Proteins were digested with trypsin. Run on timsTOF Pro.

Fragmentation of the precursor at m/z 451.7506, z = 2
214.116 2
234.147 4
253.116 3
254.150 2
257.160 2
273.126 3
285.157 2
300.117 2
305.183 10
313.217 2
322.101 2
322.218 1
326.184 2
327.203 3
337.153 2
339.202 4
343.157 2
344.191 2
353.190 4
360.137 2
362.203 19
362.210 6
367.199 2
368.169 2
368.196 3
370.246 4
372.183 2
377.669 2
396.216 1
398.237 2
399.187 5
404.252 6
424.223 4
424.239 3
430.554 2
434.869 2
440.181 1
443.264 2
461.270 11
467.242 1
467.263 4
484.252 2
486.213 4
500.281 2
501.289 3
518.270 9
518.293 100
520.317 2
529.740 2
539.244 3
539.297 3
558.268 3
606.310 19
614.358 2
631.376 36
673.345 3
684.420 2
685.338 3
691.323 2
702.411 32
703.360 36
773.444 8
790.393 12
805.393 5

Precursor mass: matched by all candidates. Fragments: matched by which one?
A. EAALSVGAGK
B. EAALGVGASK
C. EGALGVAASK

Result: B, EAALGVGASK. b and y ions matched to peaks: 4 for A, 8 for B and 3 for C.

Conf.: 99%
Marked peaks: 214.116 is int. GVG | 234.147 is y2 | 285.157 is int. GVGA | 305.183 is y3 | 327.203 is int. LGVG | 344.191 is y4-18 | 362.203 is y4 | 367.199 is b4-18 | 424.223 is b5-18 | 443.264 is y5-18 | 461.270 is y5 | 500.281 is y6-18 | 518.293 is y6 | 614.358 is y7-17 | 631.376 is y7 | 702.411 is y8 | 773.444 is y9